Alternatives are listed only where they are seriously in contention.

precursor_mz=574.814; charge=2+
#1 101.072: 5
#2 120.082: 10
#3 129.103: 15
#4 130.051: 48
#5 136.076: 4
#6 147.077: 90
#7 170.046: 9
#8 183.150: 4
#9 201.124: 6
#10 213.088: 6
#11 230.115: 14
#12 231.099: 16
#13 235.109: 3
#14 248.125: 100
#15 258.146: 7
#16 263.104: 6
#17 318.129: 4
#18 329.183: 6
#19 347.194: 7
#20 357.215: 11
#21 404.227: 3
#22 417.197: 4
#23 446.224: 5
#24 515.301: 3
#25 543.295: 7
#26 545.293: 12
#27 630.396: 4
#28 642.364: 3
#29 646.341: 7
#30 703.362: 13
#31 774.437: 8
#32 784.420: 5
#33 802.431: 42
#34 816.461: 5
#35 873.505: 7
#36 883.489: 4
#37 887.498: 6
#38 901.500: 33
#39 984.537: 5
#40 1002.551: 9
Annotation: 147.077 = y1 | 248.125 = y2 | 347.194 = y3 | 446.224 = b3 | 545.293 = b4 | 646.341 = b5 | 703.362 = b6 | 802.431 = b7 | 901.500 = b8 | 1002.551 = b9 | 130.051 = y1-NH3 | 230.115 = y2-H2O | 231.099 = y2-NH3 | 329.183 = y3-H2O | 784.420 = b7-H2O | 883.489 = b8-H2O | 984.537 = b9-H2O | 774.437 = a7 | 873.505 = a8 | 201.124 = internal VT | 258.146 = internal VTG | 318.129 = internal MW | 357.215 = internal VTGV | 417.197 = internal MWV | 101.072 = Imm-Q
ID: KMWVTGVVTQ
Certainty: 0.99
Monoisotopic mass: 1147.6060 Da | Bond coverage: 7 of 9 | Protein's organism: Bos taurus | Observed mass: 1147.613 Da | Termini: one end was not made by the enzyme

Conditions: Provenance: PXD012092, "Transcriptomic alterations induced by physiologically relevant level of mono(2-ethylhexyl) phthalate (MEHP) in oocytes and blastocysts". Sample source (organism): Bos taurus. The study tests whether a physiologically relevant residual level of MEHP (20 nM) during in vitro maturation of bovine oocytes alters the oocytes and the blastocysts derived from them. The oocytes were matured with or without MEHP for 22 h, and a feasibility proteomic comparison was made on pools of 200 mature oocytes per group (control and MEHP). The sample: material: in vitro matured oocytes (pool of 200). Protein digestion was performed with trypsin. Data acquired on Q Exactive.